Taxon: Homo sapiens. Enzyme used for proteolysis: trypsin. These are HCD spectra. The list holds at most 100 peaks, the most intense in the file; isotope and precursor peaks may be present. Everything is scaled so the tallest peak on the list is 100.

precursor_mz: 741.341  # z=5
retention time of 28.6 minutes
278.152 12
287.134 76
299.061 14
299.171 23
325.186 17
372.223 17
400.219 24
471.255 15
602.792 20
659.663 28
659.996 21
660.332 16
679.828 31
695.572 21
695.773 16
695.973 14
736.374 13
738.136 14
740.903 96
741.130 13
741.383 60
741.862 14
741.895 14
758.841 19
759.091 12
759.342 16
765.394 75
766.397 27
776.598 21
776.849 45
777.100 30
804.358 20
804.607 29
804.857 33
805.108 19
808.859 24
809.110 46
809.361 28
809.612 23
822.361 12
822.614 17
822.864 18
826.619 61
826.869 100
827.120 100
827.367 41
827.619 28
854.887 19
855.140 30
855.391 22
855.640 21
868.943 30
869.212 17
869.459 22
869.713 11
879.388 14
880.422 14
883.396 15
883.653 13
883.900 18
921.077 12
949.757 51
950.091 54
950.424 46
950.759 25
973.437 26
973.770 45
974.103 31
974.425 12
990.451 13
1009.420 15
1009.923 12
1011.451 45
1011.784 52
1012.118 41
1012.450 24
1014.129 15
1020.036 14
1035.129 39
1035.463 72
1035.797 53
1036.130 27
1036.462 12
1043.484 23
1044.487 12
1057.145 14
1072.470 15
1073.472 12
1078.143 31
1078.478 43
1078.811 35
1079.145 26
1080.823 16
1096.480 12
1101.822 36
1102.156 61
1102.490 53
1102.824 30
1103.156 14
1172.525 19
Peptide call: TANLAEANASEEDKIKAMM[Oxidation]SQSGHEYDPINYMK [0.50] or TANLAEANASEEDKIKAM[Oxidation]MSQSGHEYDPINYMK [0.45]
The site of the modification is ambiguous.
Source protein: E3 ubiquitin-protein ligase RBBP6 (RBBP6, Q7Z6E9)
Residues: 117-149
Observed mass: 3701.669 Da
Assigned peaks (best match): 278.15 [y2] | 765.39 [y6] | 880.42 [y7] | 1043.48 [y8] | 1172.53 [y9] | 1009.42 [y17(2+)] | 949.76 [y24(3+)] | 973.44 [y25(3+)] | 1011.45 [y26(3+)] | 1035.13 [y27(3+)] | 1078.14 [y28(3+)] | 1101.82 [y29(3+)] | 287.13 [b3] | 400.22 [b4] | 471.26 [b5] | 372.22 [a4] | 299.17 [ANL internal] | 325.19 [PIN internal] | 766.40 [y6 13C] | 950.09 [y24(3+) 13C] | 950.42 [y24(3+) 13C2] | 950.76 [y24(3+) 13C3] | 973.77 [y25(3+) 13C] | 974.10 [y25(3+) 13C2] | 1009.92 [y17(2+) 13C] | 1011.78 [y26(3+) 13C] | 1012.12 [y26(3+) 13C2] | 1012.45 [y26(3+) 13C3] | 1035.46 [y27(3+) 13C] | 1035.80 [y27(3+) 13C2] | 1036.13 [y27(3+) 13C3] | 1044.49 [y8 13C] | 1078.48 [y28(3+) 13C] | 1078.81 [y28(3+) 13C2] | 1079.15 [y28(3+) 13C3] | 1102.16 [y29(3+) 13C] | 1102.49 [y29(3+) 13C2] | 1102.82 [y29(3+) 13C3]